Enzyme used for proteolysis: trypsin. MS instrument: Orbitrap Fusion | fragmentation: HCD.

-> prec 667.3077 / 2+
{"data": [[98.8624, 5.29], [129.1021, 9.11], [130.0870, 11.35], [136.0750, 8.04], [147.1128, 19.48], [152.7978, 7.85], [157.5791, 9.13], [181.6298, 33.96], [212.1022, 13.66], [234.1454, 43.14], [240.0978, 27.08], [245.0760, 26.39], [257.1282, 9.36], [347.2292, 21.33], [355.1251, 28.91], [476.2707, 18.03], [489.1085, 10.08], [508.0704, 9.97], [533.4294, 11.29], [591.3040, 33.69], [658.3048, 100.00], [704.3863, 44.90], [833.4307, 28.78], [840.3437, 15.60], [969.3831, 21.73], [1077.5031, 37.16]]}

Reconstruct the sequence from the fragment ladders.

With m/z 667.3077 and charge 2+, the precursor has a neutral mass of 1332.601 Da.

y series (read from the C-terminus; start 19.018, water plus a proton):
y1 147.1128: +128.0950 = K
y2 234.1454: +87.0326 = S
y3 347.2292: +113.0838 = L/I
y4 476.2707: +129.0415 = E
y5 591.3040: +115.0333 = D
y6 704.3863: +113.0823 = L/I
y7 833.4307: +129.0444 = E
y9 1077.5031: +244.0724 = a gap that could be D + E, or M(+15.99) + P
How far from the last y ion to MH+? 256.11 = a gap consistent with Q + Q

That gives <256.11><244.0724>ELDELSK; these steps do not settle the rest. Any L could be I.

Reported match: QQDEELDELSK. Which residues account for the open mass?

256.11 = QQ (calculated 256.117)
244.0724 = DE (calculated 244.070)
Total: 1332.605 Da calculated, 1332.601 Da from the precursor.

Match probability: 0.99
Annotated peaks: 147.1128 y1 +K; 234.1454 y2 +S; 347.2292 y3 +L; 476.2707 y4 +E; 591.3040 y5 +D; 704.3863 y6 +L; 833.4307 y7 +E; 1077.5031 y9 +DE; 257.1282 b2 +QQ; 129.1021 y1-18; 130.0870 y1-17; 240.0978 b2-17; 355.1251 b3-17; 840.3437 b7-18; 969.3831 b8-18; 658.3048 parent-18^2; 245.0760 DE internal